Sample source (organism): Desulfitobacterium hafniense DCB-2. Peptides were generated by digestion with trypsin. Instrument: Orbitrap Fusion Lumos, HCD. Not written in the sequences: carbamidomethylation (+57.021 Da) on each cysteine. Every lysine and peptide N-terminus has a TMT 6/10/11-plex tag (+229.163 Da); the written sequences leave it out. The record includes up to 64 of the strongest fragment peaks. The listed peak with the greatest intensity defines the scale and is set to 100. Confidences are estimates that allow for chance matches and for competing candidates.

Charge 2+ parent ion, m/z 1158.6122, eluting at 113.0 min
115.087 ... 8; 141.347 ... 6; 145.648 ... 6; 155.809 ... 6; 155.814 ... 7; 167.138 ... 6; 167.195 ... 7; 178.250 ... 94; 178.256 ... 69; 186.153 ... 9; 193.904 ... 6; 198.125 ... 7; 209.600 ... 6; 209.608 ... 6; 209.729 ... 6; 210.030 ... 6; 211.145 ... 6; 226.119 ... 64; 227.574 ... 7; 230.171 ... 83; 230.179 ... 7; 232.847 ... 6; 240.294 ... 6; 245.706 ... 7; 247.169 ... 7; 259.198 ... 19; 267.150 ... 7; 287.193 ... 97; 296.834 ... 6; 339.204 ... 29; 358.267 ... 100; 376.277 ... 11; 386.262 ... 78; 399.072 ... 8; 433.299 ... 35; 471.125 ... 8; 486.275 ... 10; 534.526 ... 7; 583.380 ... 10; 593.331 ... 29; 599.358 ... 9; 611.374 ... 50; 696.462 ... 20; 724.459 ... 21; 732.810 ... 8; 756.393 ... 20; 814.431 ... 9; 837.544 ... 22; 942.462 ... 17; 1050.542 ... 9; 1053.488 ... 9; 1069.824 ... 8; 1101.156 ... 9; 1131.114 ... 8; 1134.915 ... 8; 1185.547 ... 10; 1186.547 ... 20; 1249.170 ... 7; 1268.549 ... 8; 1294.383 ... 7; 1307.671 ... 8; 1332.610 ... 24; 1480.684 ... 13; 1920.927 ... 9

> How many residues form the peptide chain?
It has 16 residues.

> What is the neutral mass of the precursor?
(m/z − 1.00728) × 2 = 2315.210 Da.

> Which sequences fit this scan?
{"GVPQILFFNEGEYCGK": "almost certain, 99%"}

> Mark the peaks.
PQ-CO internal = 198.125, PQ internal = 226.119, tag ion = 230.171, a1 = 259.198, b1 = 287.193, PQI internal = 339.204, a2 = 358.267, y1 = 376.277, b2 = 386.262, y2 = 433.299, a4 = 583.380, y3 = 593.331, PQILF internal = 599.358, b4 = 611.374, a5 = 696.462, b5 = 724.459, y4 = 756.393, b6 = 837.544, y6 = 942.462, y7-H2O = 1053.488, y8 = 1185.547, y9 = 1332.610

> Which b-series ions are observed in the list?
b1, b2, b4, b5 and b6.

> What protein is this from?
Thioredoxin domain protein (Dhaf_0859, B8FX36), residues 73 to 88.